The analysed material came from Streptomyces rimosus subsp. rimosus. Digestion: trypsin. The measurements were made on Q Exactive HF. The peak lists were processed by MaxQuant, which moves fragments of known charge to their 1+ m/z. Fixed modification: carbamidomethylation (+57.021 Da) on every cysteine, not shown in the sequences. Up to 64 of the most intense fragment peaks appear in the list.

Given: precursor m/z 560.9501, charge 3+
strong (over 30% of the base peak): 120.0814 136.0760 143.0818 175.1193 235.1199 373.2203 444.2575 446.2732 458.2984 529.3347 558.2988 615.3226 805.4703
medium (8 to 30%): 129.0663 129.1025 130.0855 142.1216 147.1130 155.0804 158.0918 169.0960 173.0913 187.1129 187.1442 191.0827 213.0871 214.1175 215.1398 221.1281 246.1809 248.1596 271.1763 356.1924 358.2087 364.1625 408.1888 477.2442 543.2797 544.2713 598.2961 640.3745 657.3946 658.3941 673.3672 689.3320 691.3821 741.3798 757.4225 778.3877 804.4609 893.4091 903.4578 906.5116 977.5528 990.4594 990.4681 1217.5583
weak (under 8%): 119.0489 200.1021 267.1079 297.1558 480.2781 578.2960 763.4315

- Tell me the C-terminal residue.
  It is arginine (R).

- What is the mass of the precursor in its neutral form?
  The calculation (m/z − 1.00728) × 3 returns 1679.828 Da.

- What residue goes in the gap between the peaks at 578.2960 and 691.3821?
  Observed 113.0861, residue mass 113.0841, matched to leucine or isoleucine (L/I).

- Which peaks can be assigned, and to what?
  136.0760 imm. Y, 158.0918 y1-NH3, 169.0960 int. AP, 175.1193 y1, 187.1129 y3(2+), 187.1442 a2, 213.0871 int. PD, 214.1175 y4-NH3(2+), 215.1398 b2, 235.1199 int. PH, 267.1079 int. HE, 356.1924 y3-NH3, 364.1625 int. PHE, 373.2203 y3, 444.2575 y4, 477.2442 int. PHEL, 543.2797 y10-H2O(2+), 558.2988 y5, 578.2960 b5, 598.2961 y6-NH3, 615.3226 y6, 673.3672 b6-H2O, 689.3320 int. PHELPD, 691.3821 b6, 778.3877 y7, 893.4091 y8, 903.4578 b8, 990.4681 y9

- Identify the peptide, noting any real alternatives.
  #1 LTPHELPDYGNAPTR - 0.99

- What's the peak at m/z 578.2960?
  m/z 578.2960 is assigned as b5, that is, the first 5 residues (LTPHE), charge 1+.